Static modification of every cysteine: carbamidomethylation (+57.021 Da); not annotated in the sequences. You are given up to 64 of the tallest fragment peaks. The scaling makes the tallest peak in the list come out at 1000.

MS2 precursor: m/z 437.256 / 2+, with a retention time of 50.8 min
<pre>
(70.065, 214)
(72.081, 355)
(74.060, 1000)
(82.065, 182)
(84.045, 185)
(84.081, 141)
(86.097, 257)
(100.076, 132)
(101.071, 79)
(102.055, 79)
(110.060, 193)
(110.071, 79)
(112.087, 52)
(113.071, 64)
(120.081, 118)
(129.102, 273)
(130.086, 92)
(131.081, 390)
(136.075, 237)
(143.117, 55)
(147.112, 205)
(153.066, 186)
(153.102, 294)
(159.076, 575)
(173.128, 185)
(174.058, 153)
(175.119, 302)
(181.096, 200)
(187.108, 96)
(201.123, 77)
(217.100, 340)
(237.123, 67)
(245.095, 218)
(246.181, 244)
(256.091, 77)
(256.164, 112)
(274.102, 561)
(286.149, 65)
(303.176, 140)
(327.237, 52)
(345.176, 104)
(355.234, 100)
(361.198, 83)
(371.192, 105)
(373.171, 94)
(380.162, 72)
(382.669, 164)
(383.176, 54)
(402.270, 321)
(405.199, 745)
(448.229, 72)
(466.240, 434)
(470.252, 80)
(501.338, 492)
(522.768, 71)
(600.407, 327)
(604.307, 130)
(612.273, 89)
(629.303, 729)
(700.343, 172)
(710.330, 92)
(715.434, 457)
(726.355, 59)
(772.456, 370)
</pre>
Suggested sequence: TGDVVGVVK, 0.99
Formula: C38H68N10O13
Explained intensity: 47%
Backbone bonds with an ion: 7 of 8
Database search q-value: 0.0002
Source protein: Thiosulfate oxidation carrier protein SoxY (soxY, A0A9E4P3G7)
Residues: 129-137
Measured neutral mass: 872.497 Da
Order taken from the database: G6-V7
Assignments:
72.081 → Imm-V
74.060 → a(1)
84.081 → Imm-K-NH3
129.102 → y(1)-H2O
130.086 → y(1)-NH3
131.081 → a(2)
147.112 → y(1)
159.076 → b(2)
246.181 → y(2)
256.091 → b(3)-H2O
256.164 → internal VVG
274.102 → b(3)
327.237 → y(3)-H2O
345.176 → a(4)
355.234 → internal VVGV
371.192 → internal GDVV
373.171 → b(4)
402.270 → y(4)
501.338 → y(5)
600.407 → y(6)
715.434 → y(7)
772.456 → y(8)

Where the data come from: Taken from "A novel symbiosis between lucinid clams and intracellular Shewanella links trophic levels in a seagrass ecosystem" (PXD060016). Metaproteomic study of gill tissue from the lucinid clam Loripes orbiculatus collected in intertidal seagrass meadows at two sites, characterising the sulfur-oxidizing symbiont and a novel intracellular Shewanella symbiont. Twenty specimens (10 per site) were analysed. Experimental condition: organism: Loripes orbiculatus with symbionts (Candidatus Thiodiazotropha taylori, Shewanella sp.); material: gill tissue; setting: intertidal seagrass sediment. Proteins were cut into peptides with trypsin. Which instrument and fragmentation? Q Exactive HF and HCD.